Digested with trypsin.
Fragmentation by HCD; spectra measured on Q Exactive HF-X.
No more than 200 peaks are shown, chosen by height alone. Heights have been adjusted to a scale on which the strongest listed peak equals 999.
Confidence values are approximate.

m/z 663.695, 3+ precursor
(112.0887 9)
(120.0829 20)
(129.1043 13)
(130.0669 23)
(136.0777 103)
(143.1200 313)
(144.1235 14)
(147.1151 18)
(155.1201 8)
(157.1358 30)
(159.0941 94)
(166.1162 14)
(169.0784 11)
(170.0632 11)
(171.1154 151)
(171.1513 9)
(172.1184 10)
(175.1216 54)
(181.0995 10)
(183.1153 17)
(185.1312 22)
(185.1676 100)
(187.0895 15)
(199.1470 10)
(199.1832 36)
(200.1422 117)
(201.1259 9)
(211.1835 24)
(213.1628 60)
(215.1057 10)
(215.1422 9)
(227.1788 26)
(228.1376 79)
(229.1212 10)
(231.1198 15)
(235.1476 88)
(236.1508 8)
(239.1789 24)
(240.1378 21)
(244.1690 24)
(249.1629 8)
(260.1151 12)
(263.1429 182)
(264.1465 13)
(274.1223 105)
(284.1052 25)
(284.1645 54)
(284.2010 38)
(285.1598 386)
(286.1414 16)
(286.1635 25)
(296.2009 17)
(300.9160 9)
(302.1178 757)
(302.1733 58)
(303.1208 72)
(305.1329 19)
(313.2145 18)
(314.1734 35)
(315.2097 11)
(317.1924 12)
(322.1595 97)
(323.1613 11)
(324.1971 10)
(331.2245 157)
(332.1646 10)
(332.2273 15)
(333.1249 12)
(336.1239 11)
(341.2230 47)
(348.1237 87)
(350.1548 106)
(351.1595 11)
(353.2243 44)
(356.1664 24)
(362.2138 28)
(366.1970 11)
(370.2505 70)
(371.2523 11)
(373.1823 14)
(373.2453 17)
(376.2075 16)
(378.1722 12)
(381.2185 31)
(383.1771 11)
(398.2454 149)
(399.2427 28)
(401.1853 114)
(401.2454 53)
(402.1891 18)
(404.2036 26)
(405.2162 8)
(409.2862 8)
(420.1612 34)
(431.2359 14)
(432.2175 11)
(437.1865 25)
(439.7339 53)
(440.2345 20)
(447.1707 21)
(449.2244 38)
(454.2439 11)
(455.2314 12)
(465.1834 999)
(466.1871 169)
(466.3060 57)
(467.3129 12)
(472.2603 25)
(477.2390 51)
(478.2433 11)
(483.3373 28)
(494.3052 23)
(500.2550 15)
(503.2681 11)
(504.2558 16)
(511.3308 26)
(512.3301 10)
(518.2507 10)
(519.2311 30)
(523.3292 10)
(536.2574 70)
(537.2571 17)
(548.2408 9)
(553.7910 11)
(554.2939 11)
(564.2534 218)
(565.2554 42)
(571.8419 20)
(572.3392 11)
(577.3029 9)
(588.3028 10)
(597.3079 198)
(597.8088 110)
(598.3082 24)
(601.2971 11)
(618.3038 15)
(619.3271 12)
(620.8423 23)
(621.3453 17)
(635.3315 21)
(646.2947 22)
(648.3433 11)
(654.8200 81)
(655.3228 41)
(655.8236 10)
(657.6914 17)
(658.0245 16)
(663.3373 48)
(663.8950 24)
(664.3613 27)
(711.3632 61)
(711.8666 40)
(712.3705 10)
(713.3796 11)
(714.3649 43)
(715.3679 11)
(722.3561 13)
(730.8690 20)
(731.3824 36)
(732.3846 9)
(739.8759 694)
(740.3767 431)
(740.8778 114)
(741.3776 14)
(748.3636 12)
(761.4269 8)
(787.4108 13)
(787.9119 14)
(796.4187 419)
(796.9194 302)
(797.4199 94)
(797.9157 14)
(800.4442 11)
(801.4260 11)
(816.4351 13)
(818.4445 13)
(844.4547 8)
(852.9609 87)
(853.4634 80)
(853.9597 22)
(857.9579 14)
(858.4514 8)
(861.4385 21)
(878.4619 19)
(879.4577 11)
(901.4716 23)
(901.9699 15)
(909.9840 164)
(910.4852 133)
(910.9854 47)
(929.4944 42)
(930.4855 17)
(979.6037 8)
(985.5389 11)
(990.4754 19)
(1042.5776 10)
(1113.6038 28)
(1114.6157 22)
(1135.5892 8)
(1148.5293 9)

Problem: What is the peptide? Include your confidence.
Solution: GINLLGIDSVEFPSTDRR
Confidence: 99%

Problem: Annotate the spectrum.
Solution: 175.1216 -> y1+; 331.2245 -> y2+; 166.1162 -> y2++; 366.1970 -> y6++; 878.4619 -> y7+; 439.7339 -> y7++; 504.2558 -> y8++; 553.7910 -> y9++; 597.3079 -> y10++; 654.8200 -> y11++; 711.3632 -> y12++; 739.8759 -> y13++; 796.4187 -> y14++; 852.9609 -> y15++; 909.9840 -> y16++; 171.1154 -> b2+; 285.1598 -> b3+; 398.2454 -> b4+; 511.3308 -> b5+; 313.2145 -> y2-H2O+; 713.3796 -> y6-H2O+; 714.3649 -> y6-NH3+; 861.4385 -> y7-NH3+; 990.4754 -> y8-NH3+; 588.3028 -> y10-H2O++; 730.8690 -> y13-H2O++; 787.4108 -> y14-H2O++; 844.4547 -> y15-NH3++; 901.4716 -> y16-NH3++; 381.2185 -> b4-NH3+; 494.3052 -> b5-NH3+; 143.1200 -> a2+; 370.2505 -> a4+; 483.3373 -> a5+; 657.6914 -> precursor-H2O+++; 199.1832 -> LL-CO internal; 200.1422 -> IN-CO internal; 201.1259 -> ID-CO internal; 227.1788 -> LL internal; 228.1376 -> IN internal; 229.1212 -> ID internal; 284.2010 -> LLG internal; 286.1414 -> GID internal; 332.1646 -> FPS internal; 341.2230 -> INL internal; 112.0887 -> immonium R-NH3; 120.0829 -> immonium F; 144.1235 -> a2+ iso1; 172.1184 -> b2+ iso1; 286.1635 -> b3+ iso1; 332.2273 -> y2+ iso1; 371.2523 -> a4+ iso1; 440.2345 -> y7++ iso1; 512.3301 -> b5+ iso1; 554.2939 -> y9++ iso1; 597.8088 -> y10++ iso1; 598.3082 -> y10++ iso2; 655.3228 -> y11++ iso1; 655.8236 -> y11++ iso2; 658.0245 -> precursor-H2O+++ iso1; 711.8666 -> y12++ iso1; 712.3705 -> y12++ iso2; 715.3679 -> y6-NH3+ iso1; 740.3767 -> y13++ iso1; 740.8778 -> y13++ iso2; 741.3776 -> y13++ iso3; 787.9119 -> y14-H2O++ iso1; 796.9194 -> y14++ iso1; 797.4199 -> y14++ iso2; 797.9157 -> y14++ iso3; 853.4634 -> y15++ iso1; 853.9597 -> y15++ iso2; 879.4577 -> y7+ iso1; 901.9699 -> y16-NH3++ iso1; 910.4852 -> y16++ iso1; 910.9854 -> y16++ iso2

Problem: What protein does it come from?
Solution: Putative quinone oxidoreductase (yhfP, A0A2X0QH43, Brochothrix thermosphacta), residues 265 to 282 (shared; other genes: 1).

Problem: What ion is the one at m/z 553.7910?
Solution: The signal at m/z 553.7910 is annotated y9++: the last 9 residues (VEFPSTDRR), charge 2+.

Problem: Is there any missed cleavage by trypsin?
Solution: The count is 1, after R17.

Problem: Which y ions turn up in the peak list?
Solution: y1, y2, y6, y7, y8, y9, y10, y11, y12, y13, y14, y15 and y16.